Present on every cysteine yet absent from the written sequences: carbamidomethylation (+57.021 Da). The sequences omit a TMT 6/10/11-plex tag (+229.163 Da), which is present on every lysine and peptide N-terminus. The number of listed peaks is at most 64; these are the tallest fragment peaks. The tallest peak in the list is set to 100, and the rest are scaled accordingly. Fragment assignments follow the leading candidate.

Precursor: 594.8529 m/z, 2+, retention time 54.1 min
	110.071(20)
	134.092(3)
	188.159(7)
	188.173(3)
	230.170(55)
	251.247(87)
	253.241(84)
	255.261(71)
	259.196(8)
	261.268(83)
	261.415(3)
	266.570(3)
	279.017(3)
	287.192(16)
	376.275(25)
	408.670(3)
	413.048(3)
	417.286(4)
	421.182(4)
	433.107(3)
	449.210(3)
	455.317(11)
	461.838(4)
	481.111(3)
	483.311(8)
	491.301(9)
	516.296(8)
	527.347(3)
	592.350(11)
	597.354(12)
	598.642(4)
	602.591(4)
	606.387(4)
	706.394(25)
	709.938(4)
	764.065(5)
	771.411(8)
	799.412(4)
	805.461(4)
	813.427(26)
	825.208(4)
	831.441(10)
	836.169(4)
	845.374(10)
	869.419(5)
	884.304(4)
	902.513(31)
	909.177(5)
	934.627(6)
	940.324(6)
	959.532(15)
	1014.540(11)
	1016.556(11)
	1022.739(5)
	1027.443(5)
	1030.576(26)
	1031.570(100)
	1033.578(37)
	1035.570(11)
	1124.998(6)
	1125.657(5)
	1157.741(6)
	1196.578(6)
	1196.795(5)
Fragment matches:
230.170 → tag ion
259.196 → a1+
287.192 → b1+
376.275 → y1+
455.317 → a3+
483.311 → b3+
491.301 → y2+
592.350 → y3+
597.354 → b4+
706.394 → y4+
805.461 → y5+
813.427 → b6+
902.513 → y6+
Suggested sequence: GPVNTDK, 0.99
Modified residues: only the fixed ones | Calculated monoisotopic mass: 1187.6916 Da | Mass error: -0.3 ppm | Matched intensity: 24% | Bonds covered: 6 of 6 | Protein match: ATP synthase subunit beta (MGAL_10B034457, A0A8B6H7T7) | Species: Mytilus galloprovincialis | Precursor neutral mass: 1187.691 Da | Order taken from the database: none

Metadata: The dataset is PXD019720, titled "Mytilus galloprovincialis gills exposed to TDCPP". Source species: Mytilus galloprovincialis. The sample: run type: fraction series; material: gills; mixed conditions: control, solvent control (acetone) and TDCPP 10 µg/L at 7 and 28 days; extract: high pH reversed-phase peptide fraction; fraction: fraction 4. Proteins were cut into peptides with trypsin. Acquired on LTQ Orbitrap Elite.